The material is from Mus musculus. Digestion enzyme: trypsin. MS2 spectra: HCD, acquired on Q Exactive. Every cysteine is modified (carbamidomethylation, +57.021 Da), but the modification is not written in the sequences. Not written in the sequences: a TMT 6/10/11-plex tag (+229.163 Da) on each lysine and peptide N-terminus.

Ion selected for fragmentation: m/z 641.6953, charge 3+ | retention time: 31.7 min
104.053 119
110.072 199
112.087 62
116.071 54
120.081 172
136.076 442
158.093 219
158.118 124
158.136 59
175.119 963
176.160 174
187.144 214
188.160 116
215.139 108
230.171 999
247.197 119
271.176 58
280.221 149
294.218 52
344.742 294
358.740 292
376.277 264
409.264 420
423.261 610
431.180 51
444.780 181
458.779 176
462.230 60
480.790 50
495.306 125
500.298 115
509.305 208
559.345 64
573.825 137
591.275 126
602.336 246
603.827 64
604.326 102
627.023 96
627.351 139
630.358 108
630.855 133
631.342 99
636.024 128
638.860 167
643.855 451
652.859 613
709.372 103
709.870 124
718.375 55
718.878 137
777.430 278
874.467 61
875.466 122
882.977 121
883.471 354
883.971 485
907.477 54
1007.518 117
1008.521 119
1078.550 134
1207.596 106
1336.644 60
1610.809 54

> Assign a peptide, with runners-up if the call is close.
{"KEEATEGTMVTLR": 0.99}

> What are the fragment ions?
175.12 is y1, 777.43 is y7, 1007.52 is y9, 1078.55 is y10, 1207.60 is y11, 1336.64 is y12, 294.22 is b1++, 358.74 is b2++, 423.26 is b3++, 458.78 is b4++, 509.31 is b5++, 573.83 is b6++, 602.34 is b7++, 652.86 is b8++, 718.38 is b9++, 158.09 is y1-NH3, 271.18 is y2-NH3, 500.30 is b5-H2O++, 643.86 is b8-H2O++, 709.37 is b9-H2O++, 709.87 is b9-NH3++, 187.14 is int(TL-CO), 215.14 is int(TL), 431.18 is int(EEAT), 104.05 is imm M, 112.09 is imm R-NH3, 230.17 is whole tag, 1008.52 is y9 isotope

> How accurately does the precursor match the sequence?
Compared with the calculated m/z (641.6922), the error amounts to +4.8 ppm.